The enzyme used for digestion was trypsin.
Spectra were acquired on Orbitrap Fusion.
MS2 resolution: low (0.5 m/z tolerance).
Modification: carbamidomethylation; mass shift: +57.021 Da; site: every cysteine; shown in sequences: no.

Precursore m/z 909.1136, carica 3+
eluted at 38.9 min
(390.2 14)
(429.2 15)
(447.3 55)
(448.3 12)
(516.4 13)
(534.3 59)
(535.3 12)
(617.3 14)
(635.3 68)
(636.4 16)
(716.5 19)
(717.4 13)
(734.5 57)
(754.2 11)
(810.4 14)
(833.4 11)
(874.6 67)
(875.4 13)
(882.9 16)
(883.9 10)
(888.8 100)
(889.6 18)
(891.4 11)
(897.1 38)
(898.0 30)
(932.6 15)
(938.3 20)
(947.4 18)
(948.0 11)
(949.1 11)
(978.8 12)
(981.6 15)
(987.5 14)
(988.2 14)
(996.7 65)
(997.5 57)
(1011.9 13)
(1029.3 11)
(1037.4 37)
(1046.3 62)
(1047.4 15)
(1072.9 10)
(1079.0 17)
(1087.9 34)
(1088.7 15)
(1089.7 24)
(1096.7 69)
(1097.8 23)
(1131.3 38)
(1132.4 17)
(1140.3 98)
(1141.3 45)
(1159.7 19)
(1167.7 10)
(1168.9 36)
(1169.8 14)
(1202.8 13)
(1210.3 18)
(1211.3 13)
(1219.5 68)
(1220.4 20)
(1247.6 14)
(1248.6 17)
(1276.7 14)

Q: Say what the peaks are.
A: y4 at 390.2 | y5 +G at 447.3 | y6 +S at 534.3 | y7 +T at 635.3 | y8 +V at 734.5 | y9 +V at 833.4 | y11 +QQ at 1089.7 | y12 +L at 1202.8 | y17++ at 888.8 | y18++ +S at 932.6 | b16++ at 882.9 | b18++ +QV at 996.7 | b19++ +V at 1046.3 | b20++ +T at 1096.7 | b21++ +S at 1140.3 | b22++ +G at 1168.9 | b23++ +T at 1219.5 | b24++ +G at 1247.6 | b18-H2O++ at 987.5 | b22-H2O++ at 1159.7 | b23-H2O++ at 1210.3 | b4-NH3 or y5-H2O at 429.2 | y5 13C at 448.3 | y6 13C at 535.3 | y7 13C at 636.4

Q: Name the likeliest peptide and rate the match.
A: {"KVMSEDTASSMWGILQQVVTSGTGGR": "secure, 99%"}

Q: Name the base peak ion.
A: m/z 888.8 corresponds to y17++, i.e. the last 17 residues (SMWGILQQVVTSGTGGR), charge 2+.

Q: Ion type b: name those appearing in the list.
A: b16, b18, b19, b20, b21, b22, b23 and b24.

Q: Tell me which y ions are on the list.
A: y4, y5, y6, y7, y8, y9, y11, y12, y17 and y18.

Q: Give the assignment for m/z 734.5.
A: At m/z 734.5 the ion is y8, which denotes the last 8 residues (VTSGTGGR), charge 1+.